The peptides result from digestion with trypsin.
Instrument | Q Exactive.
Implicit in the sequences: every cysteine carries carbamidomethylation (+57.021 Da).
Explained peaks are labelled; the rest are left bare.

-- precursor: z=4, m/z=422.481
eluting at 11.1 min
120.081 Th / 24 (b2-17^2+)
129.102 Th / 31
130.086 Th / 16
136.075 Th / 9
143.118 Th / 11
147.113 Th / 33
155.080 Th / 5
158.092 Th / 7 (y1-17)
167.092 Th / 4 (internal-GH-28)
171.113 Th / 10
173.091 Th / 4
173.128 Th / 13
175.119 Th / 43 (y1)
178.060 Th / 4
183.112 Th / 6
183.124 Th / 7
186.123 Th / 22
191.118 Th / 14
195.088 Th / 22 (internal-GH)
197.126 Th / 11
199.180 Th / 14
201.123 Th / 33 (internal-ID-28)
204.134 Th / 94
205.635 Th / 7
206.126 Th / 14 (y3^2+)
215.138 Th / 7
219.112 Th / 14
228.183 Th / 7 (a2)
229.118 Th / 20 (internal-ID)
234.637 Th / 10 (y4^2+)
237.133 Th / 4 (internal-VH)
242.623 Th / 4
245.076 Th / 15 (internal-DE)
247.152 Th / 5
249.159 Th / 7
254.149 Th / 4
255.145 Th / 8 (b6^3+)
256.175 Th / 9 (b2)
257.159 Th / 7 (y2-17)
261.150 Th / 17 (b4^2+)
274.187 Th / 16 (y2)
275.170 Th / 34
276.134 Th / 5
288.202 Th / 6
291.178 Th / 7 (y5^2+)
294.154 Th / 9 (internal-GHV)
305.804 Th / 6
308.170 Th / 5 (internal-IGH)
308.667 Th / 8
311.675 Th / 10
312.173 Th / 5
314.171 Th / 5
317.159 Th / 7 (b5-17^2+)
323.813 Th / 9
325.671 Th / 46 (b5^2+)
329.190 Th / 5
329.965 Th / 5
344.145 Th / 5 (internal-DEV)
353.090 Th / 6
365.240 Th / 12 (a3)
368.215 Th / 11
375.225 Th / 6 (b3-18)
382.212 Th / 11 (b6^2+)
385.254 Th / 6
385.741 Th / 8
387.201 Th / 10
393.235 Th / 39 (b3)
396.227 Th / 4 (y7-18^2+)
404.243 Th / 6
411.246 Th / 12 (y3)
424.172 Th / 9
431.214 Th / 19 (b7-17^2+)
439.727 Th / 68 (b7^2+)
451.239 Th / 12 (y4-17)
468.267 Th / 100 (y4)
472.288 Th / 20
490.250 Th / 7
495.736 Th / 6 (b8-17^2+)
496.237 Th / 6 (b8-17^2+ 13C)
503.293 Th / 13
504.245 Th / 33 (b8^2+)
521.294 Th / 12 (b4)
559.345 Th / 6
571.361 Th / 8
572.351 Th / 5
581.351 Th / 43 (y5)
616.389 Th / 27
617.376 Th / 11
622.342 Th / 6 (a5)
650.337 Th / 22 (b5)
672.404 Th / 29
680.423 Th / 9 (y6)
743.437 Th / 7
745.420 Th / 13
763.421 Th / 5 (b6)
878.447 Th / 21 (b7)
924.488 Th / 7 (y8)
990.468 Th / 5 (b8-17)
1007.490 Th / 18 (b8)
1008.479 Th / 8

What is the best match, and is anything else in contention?
RVHQEIDEVIGHVR (confidence 99%)
Likely also present: VATVSLPR [z=2] - b2 171.113, y3 385.254, y4 472.288, y6 672.404, y7 743.437